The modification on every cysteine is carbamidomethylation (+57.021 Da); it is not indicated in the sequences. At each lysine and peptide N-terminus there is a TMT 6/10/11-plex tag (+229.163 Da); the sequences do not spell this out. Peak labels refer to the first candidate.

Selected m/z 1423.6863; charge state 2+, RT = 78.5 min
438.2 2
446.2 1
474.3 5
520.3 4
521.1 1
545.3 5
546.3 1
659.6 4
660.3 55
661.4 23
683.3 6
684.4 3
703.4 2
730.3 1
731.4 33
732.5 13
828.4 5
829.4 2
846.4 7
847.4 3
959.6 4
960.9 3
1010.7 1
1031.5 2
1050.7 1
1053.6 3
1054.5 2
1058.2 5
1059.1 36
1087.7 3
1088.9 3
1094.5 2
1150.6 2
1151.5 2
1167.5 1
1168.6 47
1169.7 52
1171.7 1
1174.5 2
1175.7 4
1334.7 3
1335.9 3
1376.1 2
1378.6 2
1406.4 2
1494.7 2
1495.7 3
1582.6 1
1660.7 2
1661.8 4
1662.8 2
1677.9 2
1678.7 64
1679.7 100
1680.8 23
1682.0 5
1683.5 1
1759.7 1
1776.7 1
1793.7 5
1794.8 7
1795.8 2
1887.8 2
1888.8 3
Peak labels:
m/z 520.3: y3 +GSK
m/z 683.3: y4 +Y
m/z 846.4: y5 +Y
m/z 959.6: y6 +L
m/z 1087.7: y8 +GA
m/z 1174.5: y9 +S
m/z 1678.7: y13
m/z 1793.7: y14 +D
m/z 474.3: b2 +ML
m/z 545.3: b3 +A
m/z 660.3: b4 +D
m/z 731.4: b5 +A
m/z 1053.6: b8 +PPQ
m/z 1168.6: b9 +D
m/z 1759.7: b14
m/z 1887.8: b16 +GA
m/z 1660.7: y13-18
m/z 1661.8: y13-17
m/z 1150.6: b9-18
m/z 1151.5: b9-17
m/z 1495.7: b12-17
m/z 703.4: a5
m/z 521.1: y3 13C
m/z 546.3: b3 13C
m/z 661.4: b4 13C
m/z 684.4: y4 13C
m/z 732.5: b5 13C
m/z 847.4: y5 13C
m/z 1054.5: b8 13C
m/z 1662.8: y13-17 13C
Hits:
1. MLADAPPQDPSCCSGALYYGSK [very strong]
Share of listed intensity explained: 52%
Bonds covered: 12 of 21
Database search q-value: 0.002
Protein's organism: Homo sapiens
Observed mass: 2845.358 Da
Residues the ladder does not order: M1-L2, P6-Q8, P10-C13, G15-A16, G20-K22

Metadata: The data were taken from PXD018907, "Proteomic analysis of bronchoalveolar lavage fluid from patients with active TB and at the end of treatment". The sample was prepared from Homo sapiens. BALF supernatant filtered, concentrated, albumin/IgG depleted, acetone precipitated, FASP trypsin digestion, TMT 10-plex labelling, pooled, C18 StageTip high-pH fractionation (10 fractions); nanoLC C18, Orbitrap Fusion Lumos, positive DDA SPS-MS3. The sample: material: bronchoalveolar lavage fluid supernatant; mixed groups: active TB pretreatment and end of treatment in one TMT set; extract: albumin and IgG depleted, C18 StageTip fractionated peptides; fraction: fraction 5. Enzymatic digestion was performed using trypsin. Instrument and fragmentation method: Orbitrap Fusion Lumos, CID. Low-resolution MS/MS; allow 0.5 m/z on fragment masses.